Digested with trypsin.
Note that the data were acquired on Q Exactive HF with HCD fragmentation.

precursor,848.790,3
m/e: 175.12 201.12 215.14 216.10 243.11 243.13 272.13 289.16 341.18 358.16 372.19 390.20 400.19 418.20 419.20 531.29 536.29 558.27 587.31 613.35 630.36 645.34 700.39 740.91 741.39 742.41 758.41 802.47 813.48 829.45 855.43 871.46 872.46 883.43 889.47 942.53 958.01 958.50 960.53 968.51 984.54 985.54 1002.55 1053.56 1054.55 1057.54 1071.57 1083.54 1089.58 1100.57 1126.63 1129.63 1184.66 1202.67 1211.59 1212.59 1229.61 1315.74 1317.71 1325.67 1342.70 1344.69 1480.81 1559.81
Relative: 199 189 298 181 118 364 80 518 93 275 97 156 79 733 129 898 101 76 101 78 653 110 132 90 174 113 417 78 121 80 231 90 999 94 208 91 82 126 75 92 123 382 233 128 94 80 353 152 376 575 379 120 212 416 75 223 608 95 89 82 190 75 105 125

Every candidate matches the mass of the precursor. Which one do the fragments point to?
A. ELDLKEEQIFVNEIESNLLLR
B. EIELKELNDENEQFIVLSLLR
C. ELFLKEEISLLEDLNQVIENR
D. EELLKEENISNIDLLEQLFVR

C (ELFLKEEISLLEDLNQVIENR). The b and y ions that match come to 4 for A, 4 for B, 20 for C and 4 for D.

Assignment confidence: secure, 99%
What each peak is: [(175.12, "y1"), (201.12, "int. IS"), (215.14, "a2"), (243.11, "int. NQ"), (243.13, "b2"), (272.13, "y2-NH3"), (289.16, "y2"), (358.16, "int. LED"), (372.19, "b3-H2O"), (390.20, "b3"), (400.19, "y3-H2O"), (418.20, "y3"), (531.29, "y4"), (536.29, "b9-H2O++"), (630.36, "y5"), (741.39, "y6-NH3"), (742.41, "b6-H2O"), (758.41, "y6"), (855.43, "y7-NH3"), (871.46, "b7-H2O"), (872.46, "y7"), (889.47, "b7"), (958.01, "b16++"), (968.51, "y8-NH3"), (984.54, "b8-H2O"), (985.54, "y8"), (1002.55, "b8"), (1071.57, "b9-H2O"), (1083.54, "y9-NH3"), (1089.58, "b9"), (1100.57, "y9"), (1184.66, "b10-H2O"), (1202.67, "b10"), (1211.59, "y10-H2O"), (1212.59, "y10-NH3"), (1229.61, "y10"), (1315.74, "b11"), (1325.67, "y11-NH3"), (1342.70, "y11"), (1559.81, "b13")]